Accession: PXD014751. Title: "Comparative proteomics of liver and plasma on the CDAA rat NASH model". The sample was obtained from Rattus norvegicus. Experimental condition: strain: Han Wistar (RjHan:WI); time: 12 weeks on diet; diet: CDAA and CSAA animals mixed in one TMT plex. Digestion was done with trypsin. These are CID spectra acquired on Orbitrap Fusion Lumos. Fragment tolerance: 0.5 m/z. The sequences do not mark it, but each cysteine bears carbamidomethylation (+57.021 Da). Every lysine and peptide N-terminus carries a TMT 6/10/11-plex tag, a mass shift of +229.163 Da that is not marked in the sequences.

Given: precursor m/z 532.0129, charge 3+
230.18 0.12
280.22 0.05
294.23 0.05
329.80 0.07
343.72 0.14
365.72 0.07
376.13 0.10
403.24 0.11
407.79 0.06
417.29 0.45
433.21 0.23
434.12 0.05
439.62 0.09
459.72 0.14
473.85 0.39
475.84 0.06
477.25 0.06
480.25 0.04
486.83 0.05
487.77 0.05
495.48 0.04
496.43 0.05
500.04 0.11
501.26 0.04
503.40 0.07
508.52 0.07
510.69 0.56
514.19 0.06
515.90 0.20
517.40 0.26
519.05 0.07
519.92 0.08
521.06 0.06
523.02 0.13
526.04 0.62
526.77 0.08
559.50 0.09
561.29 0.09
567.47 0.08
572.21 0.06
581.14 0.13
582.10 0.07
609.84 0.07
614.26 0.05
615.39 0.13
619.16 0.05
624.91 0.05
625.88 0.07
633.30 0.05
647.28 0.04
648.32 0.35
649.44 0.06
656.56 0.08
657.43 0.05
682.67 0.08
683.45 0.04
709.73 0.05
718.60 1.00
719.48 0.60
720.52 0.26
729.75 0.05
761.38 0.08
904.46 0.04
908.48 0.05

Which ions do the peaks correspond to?
376.13	y1
433.21	y2
561.29	y3
648.32	y4
761.38	y5
908.48	y6
343.72	b2²⁺
417.29	b3²⁺
473.85	b4²⁺
517.40	b5²⁺
581.14	b6²⁺
609.84	b7²⁺
559.50	a1
526.04	precursor-H2O³⁺
434.12	y2 M+1
649.44	y4 M+1

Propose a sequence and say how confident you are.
{"KVFISQGK": "99%"}

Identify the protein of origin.
ATP-binding cassette, subfamily A (ABC1), member 8a (Abca8a, D3ZCF8), residues 689 to 696.